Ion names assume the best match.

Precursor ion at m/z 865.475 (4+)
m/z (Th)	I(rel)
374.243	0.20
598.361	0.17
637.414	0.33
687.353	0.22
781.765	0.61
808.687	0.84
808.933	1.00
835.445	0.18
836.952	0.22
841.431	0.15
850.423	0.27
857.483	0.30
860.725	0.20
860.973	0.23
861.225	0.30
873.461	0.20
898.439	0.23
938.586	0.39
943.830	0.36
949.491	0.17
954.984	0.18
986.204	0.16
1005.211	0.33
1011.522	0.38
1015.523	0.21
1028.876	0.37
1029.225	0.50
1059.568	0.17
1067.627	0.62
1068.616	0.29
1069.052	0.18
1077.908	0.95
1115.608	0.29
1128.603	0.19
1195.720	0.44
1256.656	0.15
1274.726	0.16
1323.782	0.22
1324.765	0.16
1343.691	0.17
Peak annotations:
- y5, 637.414
- y8, 938.586
- y9, 1067.627
- y10, 1195.720
- y10^2, 598.361
- y11, 1323.782
- y14^2, 857.483
- y20^3, 781.765
- y25^3, 986.204
- y26^3, 1005.211
- y27^3, 1028.876
- y28^3, 1077.908
- y28^4, 808.687
- y29^4, 836.952
- b3, 374.243
- b10, 1115.608
- b18^2, 1011.522
- precursor-H2O^4, 860.725
- precursor-NH3^4, 860.973
- y28^4 13C, 808.933
- precursor-NH3^4 13C, 861.225
Best candidate: LIFAGKQLEDGRTLSDYNIQKESTLHLVLR picked at isotope +1
How sure: 90%
Monoisotopic mass: 3456.8729 Da
Bonds covered: 13 of 29
Measured neutral mass: 3457.871 Da (M+1 peak)
Order not fixed by the main ion series: K6-D10, G11-D16, Y17-N18, S23-L25, H26-R30

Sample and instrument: The specimen is from Homo sapiens. Conditions of this sample: material: lung tissue; clinical group: adjacent non-malignant lung tissue; method: nanoLC-MS/MS, Q Exactive Plus, data-dependent, label-free. Peptides were generated by digestion with trypsin. Fragmentation = HCD.